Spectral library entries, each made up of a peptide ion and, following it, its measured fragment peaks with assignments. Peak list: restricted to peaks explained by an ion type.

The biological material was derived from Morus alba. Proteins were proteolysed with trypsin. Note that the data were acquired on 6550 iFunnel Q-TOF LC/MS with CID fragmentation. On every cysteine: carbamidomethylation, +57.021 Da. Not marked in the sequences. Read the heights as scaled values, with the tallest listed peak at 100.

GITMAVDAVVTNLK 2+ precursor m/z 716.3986
74.061 : 52 imm. T / 86.094 : 79 imm. L/I / 129.103 : 82 y1-H2O / 171.112 : 34 b2 / 254.149 : 45 b3-H2O /
260.196 : 35 y2 / 272.157 : 59 b3 / 304.131 : 31 int. TMA / 428.247 : 44 int. VTNL / 456.227 : 28 b5-H2O /
474.242 : 41 b5 / 688.332 : 35 b7 / 859.484 : 99 y8 / 958.565 : 100 y9 / 1029.596 : 62 y10 /
1160.627 : 38 y11
Reliability: 99%

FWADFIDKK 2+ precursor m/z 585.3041
84.081 : 16 imm. K-NH3 / 86.097 : 23 imm. L/I / 101.105 : 8 imm. K / 120.078 : 87 imm. F / 275.206 : 41 y2 /
306.157 : 9 a2 / 317.183 : 6 y5-NH3^2 / 334.152 : 49 b2 / 372.218 : 5 y3-H2O / 405.188 : 10 b3 /
502.209 : 7 b4-H2O / 511.769 : 10 y8^2 / 765.404 : 32 y6 / 836.445 : 100 y7 / 1022.512 : 11 y8
Reliability: 99%